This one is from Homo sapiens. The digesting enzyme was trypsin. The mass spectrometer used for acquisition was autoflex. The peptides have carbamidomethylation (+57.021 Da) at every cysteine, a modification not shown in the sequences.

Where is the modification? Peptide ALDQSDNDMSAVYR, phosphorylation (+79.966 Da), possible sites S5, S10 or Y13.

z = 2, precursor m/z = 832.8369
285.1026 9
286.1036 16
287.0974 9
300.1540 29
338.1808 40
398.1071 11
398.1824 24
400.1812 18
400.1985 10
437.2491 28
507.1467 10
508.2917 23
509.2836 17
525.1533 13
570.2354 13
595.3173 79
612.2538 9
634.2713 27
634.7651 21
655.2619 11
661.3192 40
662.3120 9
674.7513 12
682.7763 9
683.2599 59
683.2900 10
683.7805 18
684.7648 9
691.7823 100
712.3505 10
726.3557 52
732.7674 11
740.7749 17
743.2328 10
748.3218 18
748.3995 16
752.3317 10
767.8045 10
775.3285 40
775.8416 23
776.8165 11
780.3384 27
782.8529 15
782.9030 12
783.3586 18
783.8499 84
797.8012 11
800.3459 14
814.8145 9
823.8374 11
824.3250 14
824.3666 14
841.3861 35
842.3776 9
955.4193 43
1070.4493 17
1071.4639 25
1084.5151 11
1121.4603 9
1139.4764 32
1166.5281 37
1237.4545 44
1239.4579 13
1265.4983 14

The modification is located at S5, i.e. ALDQS[+79.9663]DNDMSAVYR. It is S5, and not S10, that fits y5 at 595.3173, y6 at 726.3557 and y8 at 955.4193. A modification at S5 accounts for y5 at 595.3173, y6 at 726.3557 and y8 at 955.4193, whereas one at Y13 does not.

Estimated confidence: 99%
Ions assigned:
- 300.1540: b3
- 338.1808: y2
- 437.2491: y3
- 508.2917: y4
- 570.2354: y10-H3PO4++
- 595.3173: y5
- 612.2538: b6-H3PO4
- 634.2713: y11-H3PO4++
- 674.7513: y11-NH3++
- 683.2599: y11++
- 691.7823: y12-H3PO4++
- 726.3557: y6
- 740.7749: y12++
- 748.3218: y13-H3PO4++
- 783.8499: p-H3PO4++
- 823.8374: p-H2O++
- 824.3250: p-NH3++
- 824.3666: y7-NH3
- 841.3861: y7
- 955.4193: y8
- 1070.4493: y9
- 1139.4764: y10-H3PO4
- 1237.4545: y10